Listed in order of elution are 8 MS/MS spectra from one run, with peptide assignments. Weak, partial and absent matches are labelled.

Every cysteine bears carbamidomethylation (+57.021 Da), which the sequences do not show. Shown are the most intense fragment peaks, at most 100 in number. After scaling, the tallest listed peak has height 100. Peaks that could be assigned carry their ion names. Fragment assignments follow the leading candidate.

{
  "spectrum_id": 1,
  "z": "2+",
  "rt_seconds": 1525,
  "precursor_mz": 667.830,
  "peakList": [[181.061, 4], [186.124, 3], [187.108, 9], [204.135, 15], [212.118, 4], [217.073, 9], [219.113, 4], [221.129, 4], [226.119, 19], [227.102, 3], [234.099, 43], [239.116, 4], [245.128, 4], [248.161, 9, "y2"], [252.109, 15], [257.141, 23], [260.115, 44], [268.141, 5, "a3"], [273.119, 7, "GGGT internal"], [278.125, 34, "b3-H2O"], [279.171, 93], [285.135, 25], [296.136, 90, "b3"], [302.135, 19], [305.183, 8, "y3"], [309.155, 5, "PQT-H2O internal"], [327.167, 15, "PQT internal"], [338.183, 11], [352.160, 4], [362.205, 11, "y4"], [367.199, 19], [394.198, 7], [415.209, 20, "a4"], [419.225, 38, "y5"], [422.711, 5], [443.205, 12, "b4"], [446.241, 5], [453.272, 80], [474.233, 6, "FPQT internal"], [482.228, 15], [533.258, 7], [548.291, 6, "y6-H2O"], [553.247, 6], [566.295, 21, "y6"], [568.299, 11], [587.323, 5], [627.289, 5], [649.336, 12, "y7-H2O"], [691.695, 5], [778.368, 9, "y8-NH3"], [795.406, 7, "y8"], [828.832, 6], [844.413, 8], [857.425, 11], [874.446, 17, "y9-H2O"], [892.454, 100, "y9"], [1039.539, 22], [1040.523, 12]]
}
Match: GTHFPQTFGGGTK (99%)

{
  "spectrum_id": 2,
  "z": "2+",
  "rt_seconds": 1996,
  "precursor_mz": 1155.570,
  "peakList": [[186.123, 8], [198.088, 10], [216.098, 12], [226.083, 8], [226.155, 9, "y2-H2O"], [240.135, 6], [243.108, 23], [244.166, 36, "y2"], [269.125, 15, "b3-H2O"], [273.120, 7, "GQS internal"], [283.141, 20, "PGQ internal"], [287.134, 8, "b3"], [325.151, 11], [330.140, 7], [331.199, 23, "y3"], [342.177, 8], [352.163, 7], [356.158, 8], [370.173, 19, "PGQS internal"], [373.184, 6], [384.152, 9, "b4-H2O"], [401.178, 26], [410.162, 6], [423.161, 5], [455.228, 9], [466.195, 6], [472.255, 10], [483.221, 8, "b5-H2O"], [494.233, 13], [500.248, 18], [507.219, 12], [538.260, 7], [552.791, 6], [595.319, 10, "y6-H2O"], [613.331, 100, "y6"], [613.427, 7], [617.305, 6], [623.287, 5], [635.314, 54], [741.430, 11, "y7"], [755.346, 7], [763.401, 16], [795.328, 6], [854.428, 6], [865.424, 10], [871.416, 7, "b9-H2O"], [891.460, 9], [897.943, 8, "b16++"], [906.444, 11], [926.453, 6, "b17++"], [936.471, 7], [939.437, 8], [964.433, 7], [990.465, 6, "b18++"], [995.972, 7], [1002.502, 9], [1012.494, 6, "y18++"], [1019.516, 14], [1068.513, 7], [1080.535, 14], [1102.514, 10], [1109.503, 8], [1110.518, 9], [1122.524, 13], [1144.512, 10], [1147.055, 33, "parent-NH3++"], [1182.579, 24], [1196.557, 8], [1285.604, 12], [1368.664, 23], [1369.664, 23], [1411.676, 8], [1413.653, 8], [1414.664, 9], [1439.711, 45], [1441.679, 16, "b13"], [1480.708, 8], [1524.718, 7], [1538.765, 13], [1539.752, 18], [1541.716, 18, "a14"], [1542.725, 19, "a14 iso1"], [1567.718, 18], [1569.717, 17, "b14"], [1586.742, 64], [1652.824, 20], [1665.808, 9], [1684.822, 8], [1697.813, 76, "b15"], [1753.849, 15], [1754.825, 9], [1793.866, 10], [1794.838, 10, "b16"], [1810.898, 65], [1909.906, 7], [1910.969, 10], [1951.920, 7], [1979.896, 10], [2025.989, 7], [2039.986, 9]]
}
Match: ASQDVSTTVAW(kyn)YQQKPGQSPK (35%)

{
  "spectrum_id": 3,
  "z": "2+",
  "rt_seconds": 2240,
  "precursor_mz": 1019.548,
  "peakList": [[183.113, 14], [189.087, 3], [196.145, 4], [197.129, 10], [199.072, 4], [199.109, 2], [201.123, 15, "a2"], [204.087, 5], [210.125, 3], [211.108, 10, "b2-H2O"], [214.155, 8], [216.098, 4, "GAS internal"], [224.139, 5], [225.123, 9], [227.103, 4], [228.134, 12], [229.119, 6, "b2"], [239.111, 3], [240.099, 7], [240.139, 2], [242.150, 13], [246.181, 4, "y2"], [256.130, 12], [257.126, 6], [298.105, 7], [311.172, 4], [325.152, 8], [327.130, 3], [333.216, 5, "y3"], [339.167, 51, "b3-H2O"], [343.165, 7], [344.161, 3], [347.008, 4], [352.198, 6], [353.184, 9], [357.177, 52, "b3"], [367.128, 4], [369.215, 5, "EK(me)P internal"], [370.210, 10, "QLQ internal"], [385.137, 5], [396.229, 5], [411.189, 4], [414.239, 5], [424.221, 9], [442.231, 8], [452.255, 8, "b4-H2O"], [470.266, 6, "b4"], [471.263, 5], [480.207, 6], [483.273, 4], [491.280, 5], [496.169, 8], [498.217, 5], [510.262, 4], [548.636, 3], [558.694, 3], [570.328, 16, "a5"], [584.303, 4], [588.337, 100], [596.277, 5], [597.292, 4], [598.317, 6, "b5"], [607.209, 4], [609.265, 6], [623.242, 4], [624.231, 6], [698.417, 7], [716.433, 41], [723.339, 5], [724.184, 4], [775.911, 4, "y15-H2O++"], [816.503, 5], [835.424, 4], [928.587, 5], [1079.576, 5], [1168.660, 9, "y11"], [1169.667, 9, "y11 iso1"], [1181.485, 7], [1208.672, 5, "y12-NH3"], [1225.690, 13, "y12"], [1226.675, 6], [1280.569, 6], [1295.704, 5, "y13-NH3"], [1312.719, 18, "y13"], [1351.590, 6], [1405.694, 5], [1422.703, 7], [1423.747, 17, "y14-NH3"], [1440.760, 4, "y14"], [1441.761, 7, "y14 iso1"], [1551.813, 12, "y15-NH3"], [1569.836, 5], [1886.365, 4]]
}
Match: EVQLQQSGPELEK(me)PGASVK (35%); or EVQLQQSGPE(me)LEKPGASVK (25%); or EVQLQQSGPELE(me)KPGASVK (25%)

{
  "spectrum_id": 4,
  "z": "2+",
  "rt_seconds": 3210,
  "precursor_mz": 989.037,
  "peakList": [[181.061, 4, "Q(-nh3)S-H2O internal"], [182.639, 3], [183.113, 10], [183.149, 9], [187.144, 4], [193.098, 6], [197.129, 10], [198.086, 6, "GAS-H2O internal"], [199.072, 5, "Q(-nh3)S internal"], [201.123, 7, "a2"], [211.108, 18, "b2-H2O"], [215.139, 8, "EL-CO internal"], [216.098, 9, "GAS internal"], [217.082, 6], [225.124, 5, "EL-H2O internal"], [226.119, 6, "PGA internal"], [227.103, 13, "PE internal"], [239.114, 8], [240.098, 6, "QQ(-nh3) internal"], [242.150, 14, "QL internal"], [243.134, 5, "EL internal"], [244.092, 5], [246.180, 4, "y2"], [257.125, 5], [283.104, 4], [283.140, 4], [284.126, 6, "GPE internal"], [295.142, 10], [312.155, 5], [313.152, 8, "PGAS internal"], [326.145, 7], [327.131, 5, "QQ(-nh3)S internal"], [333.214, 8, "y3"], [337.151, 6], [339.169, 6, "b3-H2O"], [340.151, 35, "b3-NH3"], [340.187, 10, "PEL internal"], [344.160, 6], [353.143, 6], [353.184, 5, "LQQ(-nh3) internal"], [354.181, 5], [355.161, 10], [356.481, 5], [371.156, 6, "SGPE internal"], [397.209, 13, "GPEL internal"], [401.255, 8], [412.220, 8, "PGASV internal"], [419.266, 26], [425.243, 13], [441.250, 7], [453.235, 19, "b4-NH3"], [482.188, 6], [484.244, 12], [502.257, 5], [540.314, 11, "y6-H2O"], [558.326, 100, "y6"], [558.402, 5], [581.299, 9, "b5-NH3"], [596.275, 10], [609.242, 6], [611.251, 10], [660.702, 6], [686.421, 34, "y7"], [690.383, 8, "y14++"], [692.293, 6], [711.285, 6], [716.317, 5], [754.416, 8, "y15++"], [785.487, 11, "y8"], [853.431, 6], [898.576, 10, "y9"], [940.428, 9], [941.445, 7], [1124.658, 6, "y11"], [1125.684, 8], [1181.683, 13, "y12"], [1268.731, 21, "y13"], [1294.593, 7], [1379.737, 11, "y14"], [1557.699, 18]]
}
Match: EVQLQQ(-nh3)SGPELVKPGASVK (40%); or EVQ(-nh3)LQQSGPELVKPGASVK (20%); or EVQLQ(-nh3)QSGPELVKPGASVK (15%)

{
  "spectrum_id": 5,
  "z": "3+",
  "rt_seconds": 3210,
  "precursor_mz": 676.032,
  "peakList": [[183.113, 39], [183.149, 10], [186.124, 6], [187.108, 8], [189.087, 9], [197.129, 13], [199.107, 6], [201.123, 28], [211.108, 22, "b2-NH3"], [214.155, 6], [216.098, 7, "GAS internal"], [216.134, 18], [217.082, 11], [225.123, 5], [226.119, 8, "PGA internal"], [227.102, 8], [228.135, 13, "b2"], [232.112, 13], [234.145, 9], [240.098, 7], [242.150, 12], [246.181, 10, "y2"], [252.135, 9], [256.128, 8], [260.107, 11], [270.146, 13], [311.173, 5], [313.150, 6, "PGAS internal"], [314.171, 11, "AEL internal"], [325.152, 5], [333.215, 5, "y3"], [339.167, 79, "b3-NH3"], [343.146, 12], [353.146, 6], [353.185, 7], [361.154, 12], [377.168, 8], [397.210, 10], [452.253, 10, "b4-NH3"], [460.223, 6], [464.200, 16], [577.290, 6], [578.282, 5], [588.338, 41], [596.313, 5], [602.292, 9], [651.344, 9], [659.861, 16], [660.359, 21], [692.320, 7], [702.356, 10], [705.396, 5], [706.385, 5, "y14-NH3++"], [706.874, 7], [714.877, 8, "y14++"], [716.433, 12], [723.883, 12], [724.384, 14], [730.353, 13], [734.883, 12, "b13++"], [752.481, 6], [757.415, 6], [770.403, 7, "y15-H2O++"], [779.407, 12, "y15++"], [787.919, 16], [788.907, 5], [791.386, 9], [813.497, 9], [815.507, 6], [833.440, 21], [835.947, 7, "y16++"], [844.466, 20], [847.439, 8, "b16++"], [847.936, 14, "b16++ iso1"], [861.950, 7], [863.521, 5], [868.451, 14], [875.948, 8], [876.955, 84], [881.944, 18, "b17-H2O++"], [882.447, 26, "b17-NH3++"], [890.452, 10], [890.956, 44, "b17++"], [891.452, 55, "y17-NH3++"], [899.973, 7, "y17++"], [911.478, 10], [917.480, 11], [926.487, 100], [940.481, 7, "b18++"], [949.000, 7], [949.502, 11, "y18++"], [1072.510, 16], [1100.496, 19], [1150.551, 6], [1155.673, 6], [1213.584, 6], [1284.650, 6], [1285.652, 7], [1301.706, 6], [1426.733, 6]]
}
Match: QVQLQ(deam)QSDAELVKPGASVK (50%); or QVQLQQ(deam)SDAELVKPGASVK (20%)

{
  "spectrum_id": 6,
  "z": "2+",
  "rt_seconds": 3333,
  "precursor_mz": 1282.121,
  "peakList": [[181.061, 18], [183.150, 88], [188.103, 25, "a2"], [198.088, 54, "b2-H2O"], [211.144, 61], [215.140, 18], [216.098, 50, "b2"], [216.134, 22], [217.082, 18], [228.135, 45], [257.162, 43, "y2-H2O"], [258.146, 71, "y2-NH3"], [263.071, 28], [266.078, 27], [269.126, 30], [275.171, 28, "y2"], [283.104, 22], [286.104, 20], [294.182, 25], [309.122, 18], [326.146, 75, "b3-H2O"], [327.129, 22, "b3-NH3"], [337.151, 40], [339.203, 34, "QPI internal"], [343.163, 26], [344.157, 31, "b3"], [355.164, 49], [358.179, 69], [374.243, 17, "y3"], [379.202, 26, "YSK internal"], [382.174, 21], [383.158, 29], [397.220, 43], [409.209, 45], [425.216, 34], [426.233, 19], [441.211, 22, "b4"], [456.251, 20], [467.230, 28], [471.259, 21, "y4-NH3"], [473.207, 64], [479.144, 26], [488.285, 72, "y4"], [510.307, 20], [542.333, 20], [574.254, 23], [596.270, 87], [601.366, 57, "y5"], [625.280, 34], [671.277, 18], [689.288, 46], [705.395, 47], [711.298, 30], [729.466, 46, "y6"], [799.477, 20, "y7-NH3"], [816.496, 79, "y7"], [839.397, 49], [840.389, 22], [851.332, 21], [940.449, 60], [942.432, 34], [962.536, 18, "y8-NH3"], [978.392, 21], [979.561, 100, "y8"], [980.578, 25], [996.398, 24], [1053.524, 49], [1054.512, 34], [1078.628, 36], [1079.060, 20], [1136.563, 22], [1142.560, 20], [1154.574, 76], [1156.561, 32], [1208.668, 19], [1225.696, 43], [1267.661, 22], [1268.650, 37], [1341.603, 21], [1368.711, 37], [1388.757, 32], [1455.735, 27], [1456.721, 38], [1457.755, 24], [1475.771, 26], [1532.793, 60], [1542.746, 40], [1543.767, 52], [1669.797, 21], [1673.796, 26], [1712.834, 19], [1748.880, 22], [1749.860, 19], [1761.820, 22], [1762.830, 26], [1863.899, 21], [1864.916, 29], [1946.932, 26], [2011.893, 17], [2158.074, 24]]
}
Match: NTQPIMDTDGSYFIYSKLNVQK picked at isotope +1 (90%)

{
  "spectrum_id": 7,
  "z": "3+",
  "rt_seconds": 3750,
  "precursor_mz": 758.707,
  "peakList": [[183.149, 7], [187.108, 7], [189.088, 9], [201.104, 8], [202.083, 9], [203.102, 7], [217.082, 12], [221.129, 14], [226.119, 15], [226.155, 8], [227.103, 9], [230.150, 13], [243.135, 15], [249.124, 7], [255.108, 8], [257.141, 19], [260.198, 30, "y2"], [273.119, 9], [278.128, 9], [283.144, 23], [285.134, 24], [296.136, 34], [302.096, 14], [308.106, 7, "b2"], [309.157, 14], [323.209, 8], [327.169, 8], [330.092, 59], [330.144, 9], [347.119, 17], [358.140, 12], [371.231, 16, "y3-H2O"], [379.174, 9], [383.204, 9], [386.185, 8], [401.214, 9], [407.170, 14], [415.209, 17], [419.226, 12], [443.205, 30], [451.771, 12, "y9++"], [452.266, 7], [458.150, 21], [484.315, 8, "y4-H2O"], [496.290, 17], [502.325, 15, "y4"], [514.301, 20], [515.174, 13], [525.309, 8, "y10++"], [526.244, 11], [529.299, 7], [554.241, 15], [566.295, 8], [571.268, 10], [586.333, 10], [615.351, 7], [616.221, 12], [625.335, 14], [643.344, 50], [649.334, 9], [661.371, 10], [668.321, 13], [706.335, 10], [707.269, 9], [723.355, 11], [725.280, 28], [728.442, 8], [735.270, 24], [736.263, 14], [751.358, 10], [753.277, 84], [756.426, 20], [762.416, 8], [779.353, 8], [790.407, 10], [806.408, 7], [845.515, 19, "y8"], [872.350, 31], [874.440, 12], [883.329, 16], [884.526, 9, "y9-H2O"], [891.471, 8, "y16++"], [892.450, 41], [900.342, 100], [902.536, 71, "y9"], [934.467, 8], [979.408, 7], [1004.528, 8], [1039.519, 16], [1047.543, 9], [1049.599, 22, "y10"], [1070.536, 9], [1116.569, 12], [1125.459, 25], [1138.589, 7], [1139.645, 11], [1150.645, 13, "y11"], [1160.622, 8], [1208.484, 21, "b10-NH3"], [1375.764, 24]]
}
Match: CFQGSHFPYTFGGGTKLEIK (90%)

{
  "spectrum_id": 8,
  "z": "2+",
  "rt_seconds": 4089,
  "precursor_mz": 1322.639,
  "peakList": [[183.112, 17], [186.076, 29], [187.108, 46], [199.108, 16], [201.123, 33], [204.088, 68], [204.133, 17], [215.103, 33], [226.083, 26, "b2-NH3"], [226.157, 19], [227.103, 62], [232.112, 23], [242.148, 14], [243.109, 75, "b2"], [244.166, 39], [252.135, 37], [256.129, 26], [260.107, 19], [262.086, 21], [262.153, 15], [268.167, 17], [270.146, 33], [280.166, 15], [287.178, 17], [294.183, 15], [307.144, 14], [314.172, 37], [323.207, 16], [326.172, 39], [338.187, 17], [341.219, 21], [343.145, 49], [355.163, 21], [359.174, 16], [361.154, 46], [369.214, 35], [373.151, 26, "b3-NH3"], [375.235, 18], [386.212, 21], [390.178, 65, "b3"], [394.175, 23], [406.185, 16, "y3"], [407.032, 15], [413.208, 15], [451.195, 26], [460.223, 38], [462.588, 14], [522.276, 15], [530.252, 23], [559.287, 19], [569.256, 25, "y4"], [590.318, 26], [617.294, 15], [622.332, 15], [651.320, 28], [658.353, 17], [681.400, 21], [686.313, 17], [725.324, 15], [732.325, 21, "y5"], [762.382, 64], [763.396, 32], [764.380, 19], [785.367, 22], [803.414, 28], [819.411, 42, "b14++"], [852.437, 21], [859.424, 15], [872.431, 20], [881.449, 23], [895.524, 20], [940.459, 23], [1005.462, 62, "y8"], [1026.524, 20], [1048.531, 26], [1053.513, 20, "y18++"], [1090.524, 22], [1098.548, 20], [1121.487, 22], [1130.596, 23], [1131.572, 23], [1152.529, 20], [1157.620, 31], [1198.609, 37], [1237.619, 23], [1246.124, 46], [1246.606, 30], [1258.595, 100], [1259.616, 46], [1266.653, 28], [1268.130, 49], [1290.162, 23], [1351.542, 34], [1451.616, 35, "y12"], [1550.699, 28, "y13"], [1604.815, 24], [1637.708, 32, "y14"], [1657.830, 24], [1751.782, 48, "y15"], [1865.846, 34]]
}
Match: NQFFLKLNSVTTEDTATYYCAR picked at isotope +2 (99%)

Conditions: Digest: trypsin. Spectra were acquired by HCD fragmentation; the instrument was Q Exactive.